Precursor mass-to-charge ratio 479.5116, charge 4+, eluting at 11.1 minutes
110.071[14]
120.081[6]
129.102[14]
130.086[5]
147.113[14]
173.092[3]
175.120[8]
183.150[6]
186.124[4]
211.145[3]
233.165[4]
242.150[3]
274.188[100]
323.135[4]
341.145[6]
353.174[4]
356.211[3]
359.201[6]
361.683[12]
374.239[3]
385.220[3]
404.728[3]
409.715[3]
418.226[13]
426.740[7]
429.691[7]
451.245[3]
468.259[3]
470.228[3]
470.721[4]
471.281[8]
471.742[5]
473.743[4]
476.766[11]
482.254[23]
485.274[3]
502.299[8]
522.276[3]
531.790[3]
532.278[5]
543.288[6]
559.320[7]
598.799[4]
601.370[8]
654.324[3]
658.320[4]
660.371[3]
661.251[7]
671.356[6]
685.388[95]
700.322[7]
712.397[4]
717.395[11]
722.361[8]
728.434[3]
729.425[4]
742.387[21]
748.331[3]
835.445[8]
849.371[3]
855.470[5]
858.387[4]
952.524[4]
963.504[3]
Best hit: KGQHAAEIQPLAQSHATK
Estimated probability: 99%
Formula: C82H135N27O26
Calculated mass: 1914.0072 Da
Matched intensity: 35%
Cleavages seen: 11 of 17
Species: Mus musculus
Explained peaks: 147.113 (y1) | 543.288 (y5) | 671.356 (y6) | 742.387 (y7) | 855.470 (y8) | 952.524 (y9) | 476.766 (y9^2) | 186.124 (b2) | 451.245 (b4) | 522.276 (b5) | 722.361 (b7) | 361.683 (b7^2) | 835.445 (b8) | 418.226 (b8^2) | 963.504 (b9) | 482.254 (b9^2) | 129.102 (y1-H2O) | 130.086 (y1-NH3) | 654.324 (y6-NH3) | 468.259 (y9-NH3^2) | 531.790 (y10-H2O^2) | 532.278 (y10-NH3^2) | 353.174 (b7-NH3^2) | 409.715 (b8-NH3^2) | 473.743 (b9-NH3^2) | 110.071 (imm H)

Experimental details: The sample was taken from Mus musculus. The sample: material: primary myoblasts; genotype: floxed control (Tnf flox); time: 2 days differentiation; extract: cytoplasmic protein fraction. Proteins were subjected to digestion with trypsin. Mass spectrometer: Orbitrap Exploris 480. Fragmentation method: HCD.